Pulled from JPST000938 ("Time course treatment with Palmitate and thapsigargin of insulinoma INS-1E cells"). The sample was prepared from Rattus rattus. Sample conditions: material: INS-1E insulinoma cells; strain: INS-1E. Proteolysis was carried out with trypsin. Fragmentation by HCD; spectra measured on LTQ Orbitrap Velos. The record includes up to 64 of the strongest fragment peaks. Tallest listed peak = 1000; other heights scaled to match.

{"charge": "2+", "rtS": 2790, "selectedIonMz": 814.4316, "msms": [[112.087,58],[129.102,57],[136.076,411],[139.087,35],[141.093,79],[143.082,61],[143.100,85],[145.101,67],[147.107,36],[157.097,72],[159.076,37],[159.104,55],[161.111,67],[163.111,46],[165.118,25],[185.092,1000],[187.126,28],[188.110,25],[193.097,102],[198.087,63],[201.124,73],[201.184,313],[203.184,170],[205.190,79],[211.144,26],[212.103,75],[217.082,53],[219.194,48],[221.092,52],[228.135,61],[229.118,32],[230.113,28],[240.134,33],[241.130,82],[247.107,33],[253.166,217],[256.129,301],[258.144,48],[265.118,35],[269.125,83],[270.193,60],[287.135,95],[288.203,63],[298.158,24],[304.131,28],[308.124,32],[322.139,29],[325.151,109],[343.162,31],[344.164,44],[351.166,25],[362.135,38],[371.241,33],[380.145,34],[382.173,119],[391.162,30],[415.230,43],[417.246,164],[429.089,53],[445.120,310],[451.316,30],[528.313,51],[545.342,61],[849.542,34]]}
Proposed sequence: [Acetyl]-AAASGYTDLREK[iTRAQ8plex] [probable]
PTMs: acetylation on the N-terminus and an iTRAQ 8-plex tag on K12
Mass error: -2.1 ppm
Matched intensity: 45%
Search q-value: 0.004
From protein: RNA demethylase ALKBH5 (Alkbh5, D3ZKD3)
Measured neutral mass: 1626.849 Da
Identified fragments:
112.087 imm. R-17
136.076 imm. Y
157.097 a2
185.092 b2
212.103 int. AAS-18
228.135 a3
230.113 int. AAS
256.129 b3
287.135 int. AASG
304.131 int. GYT-18
308.124 int. SGY
322.139 int. GYT
325.151 b4-18
343.162 b4
362.135 int. YTD-18
380.145 int. YTD
382.173 b5-18
451.316 y1
849.542 y4